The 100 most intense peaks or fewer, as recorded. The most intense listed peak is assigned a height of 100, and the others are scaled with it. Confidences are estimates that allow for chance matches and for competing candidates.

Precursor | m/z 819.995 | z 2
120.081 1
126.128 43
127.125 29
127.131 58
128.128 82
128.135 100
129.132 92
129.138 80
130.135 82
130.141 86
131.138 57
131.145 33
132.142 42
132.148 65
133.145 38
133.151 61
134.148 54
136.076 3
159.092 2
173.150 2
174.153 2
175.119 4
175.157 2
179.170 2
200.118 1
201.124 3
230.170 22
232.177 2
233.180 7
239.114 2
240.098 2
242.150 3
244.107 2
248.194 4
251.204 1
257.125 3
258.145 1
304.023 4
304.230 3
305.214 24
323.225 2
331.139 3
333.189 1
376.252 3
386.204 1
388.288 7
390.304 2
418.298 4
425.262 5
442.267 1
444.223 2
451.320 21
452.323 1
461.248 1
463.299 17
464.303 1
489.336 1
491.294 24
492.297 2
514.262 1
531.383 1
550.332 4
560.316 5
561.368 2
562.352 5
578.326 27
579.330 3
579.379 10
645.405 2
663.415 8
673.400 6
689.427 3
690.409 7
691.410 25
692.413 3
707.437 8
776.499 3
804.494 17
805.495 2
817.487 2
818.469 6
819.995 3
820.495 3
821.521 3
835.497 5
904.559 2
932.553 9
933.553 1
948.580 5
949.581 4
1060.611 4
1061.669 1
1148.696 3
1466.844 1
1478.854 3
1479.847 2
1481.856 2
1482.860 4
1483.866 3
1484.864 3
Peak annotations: y1+ = 451.320, y2+ = 579.379, y3+ = 707.437, y4+ = 835.497, y5+ = 948.580, y6+ = 1061.669, y7+ = 1148.696, b1+ = 491.294, b2+ = 578.326, b3+ = 691.410, b4+ = 804.494, b5+ = 932.553, b6+ = 1060.611, y2-H2O+ = 561.368, y2-NH3+ = 562.352, y3-H2O+ = 689.427, y3-NH3+ = 690.409, y4-H2O+ = 817.487, b2-H2O+ = 560.316, b3-H2O+ = 673.400, a1+ = 463.299, a2+ = 550.332, a3+ = 663.415, a4+ = 776.499, a5+ = 904.559, precursor++ = 819.995, int(SL) = 201.124, int(LQ) = 242.150, int(QQ) = 257.125, int(SLLQ) = 442.267, immonium W = 159.092, tag ion = 305.214, reporter = 126.128, reporter = 127.125, reporter = 127.131, reporter = 128.128, reporter = 128.135, reporter = 129.132, reporter = 129.138, reporter = 130.135, reporter = 130.141, reporter = 131.138, reporter = 131.145, reporter = 132.142, reporter = 132.148, reporter = 133.145, reporter = 133.151, reporter = 134.148, y1+ 13C = 452.323, a1+ 13C = 464.303, b1+ 13C = 492.297, b2+ 13C = 579.330, b3+ 13C = 692.413, b4+ 13C = 805.495, precursor++ 13C = 820.495, b5+ 13C = 933.553, y5+ 13C = 949.581
Putative IDs: {"(+304.21)-WSLLQQQK(+304.21)": "very high"}
PTMs: a TMTpro tag on the N-terminus and a TMTpro tag on K8
Formula: C63[13C]14H125N15[15N]4O19
Calculated monoisotopic mass: 1637.9750 Da
Share of listed intensity explained: 91%
Bond coverage: 7 of 7
Species: Rattus norvegicus
Order taken from the database: none

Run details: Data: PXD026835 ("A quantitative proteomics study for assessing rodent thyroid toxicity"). The origin of the sample is Rattus norvegicus. Sample details: strain: Wistar (RjHan:WI), male; material: liver; fraction: 1. Peptides were produced with trypsin as the protease. The instrument was Q Exactive HF, and the fragmentation method was HCD.